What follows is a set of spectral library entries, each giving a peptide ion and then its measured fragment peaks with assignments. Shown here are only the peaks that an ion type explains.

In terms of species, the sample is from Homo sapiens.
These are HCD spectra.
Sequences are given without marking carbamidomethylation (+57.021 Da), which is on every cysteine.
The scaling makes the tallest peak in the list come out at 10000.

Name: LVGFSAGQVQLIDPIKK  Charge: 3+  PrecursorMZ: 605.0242
{120.081, 1425} = imm. F;
{129.102, 1311} = y1-H2O;
{147.112, 637} = y1;
{159.076, 602} = int SA;
{177.102, 864} = int GF-CO;
{185.164, 10000} = a2;
{186.087, 416} = int GQ;
{205.096, 695} = int GF;
{211.143, 369} = int PI;
{213.159, 3186} = b2;
{270.181, 727} = b3;
{274.118, 927} = int GFS-H2O;
{275.207, 1168} = y2;
{292.128, 732} = int GFS;
{339.237, 451} = int PIK;
{344.154, 401} = int SAGQ;
{485.344, 5591} = y4;
{600.370, 2146} = y5;
{619.879, 874} = y11^2;
{655.390, 750} = y12^2;
{698.910, 1953} = y13^2;
{713.455, 1626} = y6;
{760.399, 373} = b8;
{772.447, 615} = y14^2;
{792.447, 378} = y15-NH3^2;
{800.953, 7749} = y15^2;
{826.538, 2053} = y7;
{850.488, 957} = y16^2;
{937.574, 1139} = y8-NH3;
{954.595, 2252} = y8;
{1053.663, 2200} = y9;
{1238.742, 1284} = y11;
{1309.769, 407} = y12
Chance of being right: 0.99

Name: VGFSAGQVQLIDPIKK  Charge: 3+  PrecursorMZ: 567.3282
{120.081, 10000} = imm. F;
{129.102, 2874} = a2;
{147.113, 1238} = y1;
{157.097, 1578} = b2;
{158.092, 823} = int GQ-CO;
{159.076, 772} = int SA;
{183.149, 685} = int PI-CO;
{186.087, 2081} = int GQ;
{207.113, 948} = int FS-CO;
{211.143, 858} = int PI;
{217.096, 570} = int FS-H2O;
{228.134, 671} = int QV;
{235.106, 898} = int FS;
{257.122, 623} = int AGQ;
{274.117, 895} = int GFS-H2O;
{275.207, 1638} = y2;
{285.155, 1796} = int GQV;
{292.129, 954} = int GFS;
{339.238, 798} = int PIK;
{344.156, 899} = int SAGQ;
{485.344, 8584} = y4;
{600.370, 2998} = y5;
{619.875, 1444} = y11^2;
{647.312, 1085} = b7;
{655.396, 1890} = y12^2;
{690.398, 578} = y13-NH3^2;
{698.909, 3345} = y13^2;
{713.455, 2717} = y6;
{772.439, 1306} = y14^2;
{772.940, 1609} = y14^2 13C;
{792.447, 568} = y15-NH3^2;
{800.953, 3740} = y15^2;
{826.537, 3452} = y7;
{936.578, 562} = y8-H2O;
{937.574, 2013} = y8-NH3;
{954.594, 3164} = y8;
{1053.665, 2927} = y9;
{1238.755, 1321} = y11
Chance of being right: 0.99

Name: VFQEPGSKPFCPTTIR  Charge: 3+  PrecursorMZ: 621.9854
{120.081, 3760} = imm. F;
{155.082, 681} = int PG;
{175.119, 1037} = y1;
{198.124, 592} = int SK-H2O;
{216.134, 1353} = int SK;
{219.149, 3518} = a2;
{230.114, 1026} = int QE-CO;
{240.098, 619} = int QE-H2O;
{242.114, 1360} = int PGS;
{247.144, 1247} = b2;
{255.145, 515} = int GSK-H2O;
{258.109, 1365} = int QE;
{273.156, 576} = int GSK;
{276.134, 1611} = int FQ;
{300.155, 376} = int PTT;
{370.209, 2300} = int PGSK;
{375.203, 1103} = b3;
{405.179, 502} = int FQE;
{496.255, 653} = y8^2;
{504.245, 340} = b4;
{560.303, 495} = y9^2;
{587.351, 2300} = y5;
{614.334, 263} = int PGSKPF;
{632.331, 420} = y11^2;
{671.851, 367} = y12-H2O^2;
{680.856, 4668} = y12^2;
{736.372, 991} = y13-H2O^2;
{745.378, 471} = y13^2;
{747.382, 964} = y6;
{800.897, 828} = y14-NH3^2;
{809.407, 259} = y14^2;
{894.450, 960} = y7;
{974.479, 288} = y8-NH3;
{991.503, 10000} = y8;
{1119.599, 332} = y9;
{1263.653, 448} = y11;
{1360.703, 688} = y12
Chance of being right: 0.99